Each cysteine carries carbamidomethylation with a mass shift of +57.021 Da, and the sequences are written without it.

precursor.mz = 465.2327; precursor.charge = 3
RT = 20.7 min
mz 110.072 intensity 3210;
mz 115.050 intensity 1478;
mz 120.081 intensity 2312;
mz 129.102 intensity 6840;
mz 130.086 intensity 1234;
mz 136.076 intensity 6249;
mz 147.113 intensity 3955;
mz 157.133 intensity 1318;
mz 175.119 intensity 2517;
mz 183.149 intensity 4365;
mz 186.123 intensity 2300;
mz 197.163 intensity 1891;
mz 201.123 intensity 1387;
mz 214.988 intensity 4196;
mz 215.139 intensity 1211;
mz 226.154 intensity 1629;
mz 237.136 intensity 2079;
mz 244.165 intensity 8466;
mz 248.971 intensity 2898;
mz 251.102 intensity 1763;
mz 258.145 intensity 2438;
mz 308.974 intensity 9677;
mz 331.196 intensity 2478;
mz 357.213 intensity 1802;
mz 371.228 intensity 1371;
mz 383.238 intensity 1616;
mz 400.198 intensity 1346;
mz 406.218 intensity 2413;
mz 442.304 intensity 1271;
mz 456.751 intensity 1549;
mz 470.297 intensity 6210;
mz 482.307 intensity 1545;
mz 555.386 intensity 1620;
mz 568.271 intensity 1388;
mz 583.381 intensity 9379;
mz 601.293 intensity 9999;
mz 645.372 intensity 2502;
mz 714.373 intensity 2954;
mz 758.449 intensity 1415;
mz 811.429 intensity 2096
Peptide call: GGNDYEIYVHVK, 0.90
Molecular formula: C63H92N16O20
Calculated mass: 1392.6674 Da
Error: +6.4 ppm
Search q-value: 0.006
Protein match: Phosphomannomutase (H312_01333, A0A059F234)
Neutral mass: 1392.676 Da
Peaks accounted for: [(129.102, "y_1-18"), (136.076, "Imm-Y"), (147.113, "y_1"), (110.072, "Imm-H"), (645.372, "y_5"), (383.238, "y_3"), (482.307, "y_4"), (115.050, "b_2"), (758.449, "y_6"), (130.086, "y_1-17")]

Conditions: organism=Anncaliia algerae. Recorded for this sample: material: purified polar tubes from germinated spores; extract: 2.5% SDS extract. Cleaved with trypsin. The peptide ions were fragmented by HCD; the mass spectrometer was Q Exactive HF.